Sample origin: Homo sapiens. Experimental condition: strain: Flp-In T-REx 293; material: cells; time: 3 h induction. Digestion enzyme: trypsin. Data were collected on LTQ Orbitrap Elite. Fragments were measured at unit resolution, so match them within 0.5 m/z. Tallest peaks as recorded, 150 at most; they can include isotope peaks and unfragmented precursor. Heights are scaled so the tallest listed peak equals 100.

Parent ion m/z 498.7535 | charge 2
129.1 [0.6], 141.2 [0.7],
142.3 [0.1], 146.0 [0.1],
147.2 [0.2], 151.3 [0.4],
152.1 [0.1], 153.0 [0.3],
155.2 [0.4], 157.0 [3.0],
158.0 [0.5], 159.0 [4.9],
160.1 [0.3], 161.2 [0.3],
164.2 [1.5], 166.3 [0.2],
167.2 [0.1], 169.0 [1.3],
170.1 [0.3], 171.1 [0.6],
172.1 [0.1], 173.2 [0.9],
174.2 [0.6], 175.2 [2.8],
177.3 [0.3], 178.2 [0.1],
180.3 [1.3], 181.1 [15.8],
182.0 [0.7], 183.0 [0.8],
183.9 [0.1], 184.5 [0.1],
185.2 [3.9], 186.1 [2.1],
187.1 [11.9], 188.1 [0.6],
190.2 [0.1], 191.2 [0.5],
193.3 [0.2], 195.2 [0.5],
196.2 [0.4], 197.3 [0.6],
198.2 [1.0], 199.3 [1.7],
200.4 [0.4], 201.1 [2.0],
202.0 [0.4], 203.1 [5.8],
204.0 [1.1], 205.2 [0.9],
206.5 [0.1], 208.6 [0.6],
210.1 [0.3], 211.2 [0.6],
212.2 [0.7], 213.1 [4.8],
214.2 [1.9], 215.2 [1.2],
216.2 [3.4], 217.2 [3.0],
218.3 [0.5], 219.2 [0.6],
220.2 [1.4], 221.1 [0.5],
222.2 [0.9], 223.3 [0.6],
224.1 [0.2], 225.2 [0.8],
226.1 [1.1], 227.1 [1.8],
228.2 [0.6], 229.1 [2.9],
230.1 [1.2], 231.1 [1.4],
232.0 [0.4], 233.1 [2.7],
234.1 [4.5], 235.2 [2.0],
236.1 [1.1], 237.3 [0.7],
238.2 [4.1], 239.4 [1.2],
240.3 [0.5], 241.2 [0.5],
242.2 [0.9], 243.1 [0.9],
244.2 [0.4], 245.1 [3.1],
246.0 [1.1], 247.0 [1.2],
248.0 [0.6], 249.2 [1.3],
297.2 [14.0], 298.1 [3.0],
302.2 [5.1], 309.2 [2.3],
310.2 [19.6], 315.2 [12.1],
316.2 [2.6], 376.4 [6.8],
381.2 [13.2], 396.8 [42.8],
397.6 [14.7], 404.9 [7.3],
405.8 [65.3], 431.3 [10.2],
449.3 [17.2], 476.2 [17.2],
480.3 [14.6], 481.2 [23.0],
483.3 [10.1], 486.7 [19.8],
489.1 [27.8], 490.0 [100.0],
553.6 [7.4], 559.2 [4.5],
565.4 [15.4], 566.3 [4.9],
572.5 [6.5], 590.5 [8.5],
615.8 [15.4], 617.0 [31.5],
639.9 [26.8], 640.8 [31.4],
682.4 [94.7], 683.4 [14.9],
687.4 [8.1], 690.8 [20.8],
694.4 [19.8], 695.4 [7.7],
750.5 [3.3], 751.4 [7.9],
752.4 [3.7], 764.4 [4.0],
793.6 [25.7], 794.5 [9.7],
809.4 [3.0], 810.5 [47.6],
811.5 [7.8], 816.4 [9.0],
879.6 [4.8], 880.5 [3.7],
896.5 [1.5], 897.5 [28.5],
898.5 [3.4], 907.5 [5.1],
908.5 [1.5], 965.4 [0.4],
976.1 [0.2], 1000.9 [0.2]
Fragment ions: 181.1 y1 +R(+6) | 310.2 y2 +E | 682.4 y4 +WW | 810.5 y5 +Q | 405.8 y5 2+ | 897.5 y6 +S | 449.3 y6 2+ | 187.1 b2 +VS | 315.2 b3 +Q | 687.4 b5 +WW | 816.4 b6 +E | 396.8 y5-H2O 2+ | 879.6 y6-H2O | 297.2 b3-H2O | 483.3 b4-H2O | 490.0 p-H2O 2+ | 683.4 y4 13C | 811.5 y5 13C | 898.5 y6 13C
Putative peptide: VSQWWER(+6)
Confidence in the match: high
Other contenders: n/a
Mods: a heavy SILAC label on R7
Calculated monoisotopic mass: 995.4920 Da
Cleavages seen: 5 of 6
Organism: Homo sapiens
Precursor neutral mass: 995.492 Da
Residues whose order the peaks leave open: none